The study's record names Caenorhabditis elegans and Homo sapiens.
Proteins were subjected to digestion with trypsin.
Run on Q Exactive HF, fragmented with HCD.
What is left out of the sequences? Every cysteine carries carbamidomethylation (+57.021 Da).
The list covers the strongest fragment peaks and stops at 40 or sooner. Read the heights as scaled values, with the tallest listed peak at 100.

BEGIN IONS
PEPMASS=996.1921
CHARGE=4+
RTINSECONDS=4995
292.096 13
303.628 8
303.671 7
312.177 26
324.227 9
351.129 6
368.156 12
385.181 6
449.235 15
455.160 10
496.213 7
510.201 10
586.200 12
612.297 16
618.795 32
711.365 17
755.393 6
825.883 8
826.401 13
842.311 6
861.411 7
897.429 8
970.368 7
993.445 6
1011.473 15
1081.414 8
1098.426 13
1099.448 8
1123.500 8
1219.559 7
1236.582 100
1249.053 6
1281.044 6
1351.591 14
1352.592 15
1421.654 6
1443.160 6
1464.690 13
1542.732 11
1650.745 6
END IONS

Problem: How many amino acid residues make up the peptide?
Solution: A total of 34 residues.

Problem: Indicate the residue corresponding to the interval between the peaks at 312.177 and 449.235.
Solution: Observed difference: 137.058. Matching residue: histidine (H). Residue mass: 137.059.

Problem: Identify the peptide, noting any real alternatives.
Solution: GSM(ox)YMQQQQPLLSTQDFNM(ox)AADIDPQNADVYHHR
Assignment confidence: 95%

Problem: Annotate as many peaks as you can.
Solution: y10 1236.582, y10²⁺ 618.795, y2 312.177, y5 711.365, y4 612.297, y8 1011.473, y3 449.235, y11 isotope 1352.592, y11 1351.591, b3 292.096, y6 826.401, b9 1098.426, y12 1464.690, b5 586.200, b4 455.160, internal-PLL 324.227, y7 897.429, b9-NH3 1081.414, y14²⁺ 825.883, y15²⁺ 861.411, b8 970.368, y10-NH3 1219.559, y8-H2O 993.445, b7 842.311, y22-CH4SO²⁺ 1249.053, y22²⁺ 1281.044, y14 1650.745, b12 1421.654, internal-QQQ 385.181

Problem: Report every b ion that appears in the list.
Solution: b3, b4, b5, b7, b8, b9 and b12.

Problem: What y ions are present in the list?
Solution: y2, y3, y4, y5, y6, y7, y8, y10, y11, y12, y14, y15 and y22.

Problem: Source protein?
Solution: Mitochondrial import receptor subunit TOM70 (TOMM70, O94826, Homo sapiens), residues 374 to 407.

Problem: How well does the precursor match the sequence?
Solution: m/z (calc) = 996.1952; error = -3.1 ppm.